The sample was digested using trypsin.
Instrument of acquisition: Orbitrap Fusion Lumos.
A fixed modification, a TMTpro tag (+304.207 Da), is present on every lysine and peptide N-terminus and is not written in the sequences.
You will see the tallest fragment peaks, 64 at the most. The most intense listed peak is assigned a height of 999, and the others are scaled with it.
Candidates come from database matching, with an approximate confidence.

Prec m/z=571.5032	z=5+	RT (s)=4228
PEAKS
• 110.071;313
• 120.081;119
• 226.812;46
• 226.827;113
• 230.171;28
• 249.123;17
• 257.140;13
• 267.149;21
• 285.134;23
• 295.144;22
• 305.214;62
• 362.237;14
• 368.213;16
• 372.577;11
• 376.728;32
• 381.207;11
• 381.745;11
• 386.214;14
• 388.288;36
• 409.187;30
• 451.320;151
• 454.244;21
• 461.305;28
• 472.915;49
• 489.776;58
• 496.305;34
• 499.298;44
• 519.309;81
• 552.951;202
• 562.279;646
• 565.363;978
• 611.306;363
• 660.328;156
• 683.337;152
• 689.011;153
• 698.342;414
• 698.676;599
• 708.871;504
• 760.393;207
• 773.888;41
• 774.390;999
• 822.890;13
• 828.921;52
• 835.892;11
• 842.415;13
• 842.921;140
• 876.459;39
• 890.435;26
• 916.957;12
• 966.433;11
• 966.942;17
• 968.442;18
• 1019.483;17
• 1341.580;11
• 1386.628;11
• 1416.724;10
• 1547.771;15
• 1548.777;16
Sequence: GHPRPEYFAGMHFFNPVNK (95%)
Modified residues: only the fixed ones
Explained intensity: 80%
Bonds covered: 13 of 18
Measured neutral mass: 2852.480 Da
Ion assignments: 774.390 is b11(2+) | 565.363 is y2 | 562.279 is b12(3+) | 698.676 is b15(3+) iso1 | 708.871 is b10(2+) | 698.342 is b15(3+) | 611.306 is b13(3+) | 110.071 is H immonium | 660.328 is b14(3+) | 451.320 is y1 | 842.921 is b12(2+) | 120.081 is F immonium | 305.214 is whole tag | 489.776 is b6(2+) | 472.915 is b10(3+) | 499.298 is b2 | 376.728 is b4(2+) | 409.187 is internal FFN | 285.134 is internal HF | 295.144 is internal FF | 267.149 is internal FF-CO | 368.213 is b4-NH3(2+) | 1548.777 is b11 iso1 | 1547.771 is b11 | 362.237 is b1 | 257.140 is internal HF-CO | 381.207 is b7(3+) | 1416.724 is b10